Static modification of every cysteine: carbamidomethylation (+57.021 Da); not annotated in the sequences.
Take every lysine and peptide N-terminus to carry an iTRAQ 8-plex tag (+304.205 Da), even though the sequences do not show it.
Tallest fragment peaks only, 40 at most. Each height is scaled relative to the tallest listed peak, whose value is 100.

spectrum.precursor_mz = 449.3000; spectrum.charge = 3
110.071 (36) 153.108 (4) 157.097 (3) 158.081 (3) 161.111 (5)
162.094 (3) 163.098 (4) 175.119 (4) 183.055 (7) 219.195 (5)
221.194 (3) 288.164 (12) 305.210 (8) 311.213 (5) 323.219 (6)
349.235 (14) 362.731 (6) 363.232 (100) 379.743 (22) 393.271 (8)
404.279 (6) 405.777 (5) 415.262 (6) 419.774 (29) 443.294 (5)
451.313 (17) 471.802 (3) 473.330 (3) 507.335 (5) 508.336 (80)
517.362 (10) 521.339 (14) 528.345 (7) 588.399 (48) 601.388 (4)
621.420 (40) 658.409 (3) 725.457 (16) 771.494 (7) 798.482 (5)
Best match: VLAHIGK (99%)
PTMs: only the fixed ones | Elemental formula: C48[13C]14H108N16[15N]2O14 | Calculated mass: 1344.8703 Da | Precursor error: +5.9 ppm | Explained intensity: 76% | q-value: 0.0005 | Protein: Dynein heavy chain, cytoplasmic (DHC1, B7GDZ2) | Protein positions: 1424-1430 | Neutral mass: 1344.878 Da
Fragment ions:
immonium H: 110.071
intact tag: 305.210
y3²⁺: 311.213
b4²⁺: 363.232
y4²⁺: 379.743
b1: 404.279
y5²⁺: 415.262
b5²⁺: 419.774
precursor-H2O³⁺: 443.294
y1: 451.313
y6²⁺: 471.802
y2: 508.336
b2: 517.362
b3: 588.399
y3: 621.420
b4: 725.457

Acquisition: The material is from Phaeodactylum tricornutum. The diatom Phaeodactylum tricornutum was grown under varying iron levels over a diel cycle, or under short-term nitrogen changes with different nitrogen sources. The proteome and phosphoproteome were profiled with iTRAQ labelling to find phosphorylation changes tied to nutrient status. Conditions of this sample: material: cells. The protease here was trypsin. The mass spectrometer was LTQ Orbitrap Velos.